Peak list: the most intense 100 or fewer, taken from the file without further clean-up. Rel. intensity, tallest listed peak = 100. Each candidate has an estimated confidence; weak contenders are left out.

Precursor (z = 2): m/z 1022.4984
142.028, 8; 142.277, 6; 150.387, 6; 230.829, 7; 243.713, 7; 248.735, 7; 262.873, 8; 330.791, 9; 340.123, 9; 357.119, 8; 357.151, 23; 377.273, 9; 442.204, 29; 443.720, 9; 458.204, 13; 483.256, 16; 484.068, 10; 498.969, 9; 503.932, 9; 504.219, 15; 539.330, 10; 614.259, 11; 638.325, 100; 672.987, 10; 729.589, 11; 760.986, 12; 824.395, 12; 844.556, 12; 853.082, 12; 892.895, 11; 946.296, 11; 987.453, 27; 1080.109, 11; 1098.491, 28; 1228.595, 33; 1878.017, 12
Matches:
1. NNQFQALLQYADPVSAQH: fairly high, 90%
Elemental formula: C90H134N26O29 | Intensity explained: 54% | Cleavages seen: 7 of 17 | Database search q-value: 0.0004 | Protein match: Polypyrimidine tract-binding protein 1 (Ptbp1, P17225) | Protein positions: 218-235 | Species: Mus musculus | Peptide ends: one end was not made by the enzyme | Order not shown by the fragments: N1-Q3, Q5-L7, L8-Q9, A11-D12, P13-V14, S15-H18
Interpreted peaks: 340.12: b3-NH3+, 357.15: b3+, 442.20: y4+, 483.26: PVSAQ internal, 504.22: b4+, 638.33: y6+, 824.40: y8+, 987.45: y9+, 1098.49: y10-NH3+, 1228.60: y11+

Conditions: Material from Mus musculus was analysed. The study identifies RNA sequence elements in mouse 3′ UTRs that direct transcripts to neurites, using a massively parallel reporter assay in neuronal cell lines. Proteins binding the identified localization elements were found by pull-down with desthiobiotinylated RNA probes from lysates of differentiated CAD or N2a cells, followed by LC-MS/MS. Digestion: trypsin. Data acquired on Q Exactive HF. Where isotope peaks gave a fragment's charge, it was converted to its singly charged m/z.